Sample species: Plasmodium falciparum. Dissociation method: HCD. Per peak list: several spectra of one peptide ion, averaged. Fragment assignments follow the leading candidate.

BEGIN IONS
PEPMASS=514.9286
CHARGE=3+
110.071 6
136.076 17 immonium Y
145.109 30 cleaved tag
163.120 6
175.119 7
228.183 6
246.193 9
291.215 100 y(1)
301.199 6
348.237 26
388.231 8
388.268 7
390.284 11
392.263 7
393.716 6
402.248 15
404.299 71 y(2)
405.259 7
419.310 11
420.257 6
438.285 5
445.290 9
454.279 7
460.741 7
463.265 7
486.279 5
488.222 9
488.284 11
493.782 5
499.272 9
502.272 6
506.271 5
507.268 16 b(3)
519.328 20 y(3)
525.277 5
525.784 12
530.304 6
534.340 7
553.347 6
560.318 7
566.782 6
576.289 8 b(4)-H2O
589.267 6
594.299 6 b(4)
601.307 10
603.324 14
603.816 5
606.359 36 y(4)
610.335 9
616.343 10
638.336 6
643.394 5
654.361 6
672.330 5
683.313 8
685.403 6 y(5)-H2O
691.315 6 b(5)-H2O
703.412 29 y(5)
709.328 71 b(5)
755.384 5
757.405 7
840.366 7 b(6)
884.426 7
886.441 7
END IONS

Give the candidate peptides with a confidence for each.
  (itraq4)-YAQSDMPSDIK(itraq4) (very strong, 99%)

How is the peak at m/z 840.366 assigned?
The peak at m/z 840.366 is assigned to b(6), which represents the first 6 residues (YAQSDM), charge 1+.

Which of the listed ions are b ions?
b3, b4, b5 and b6.

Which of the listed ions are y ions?
y1, y2, y3, y4 and y5.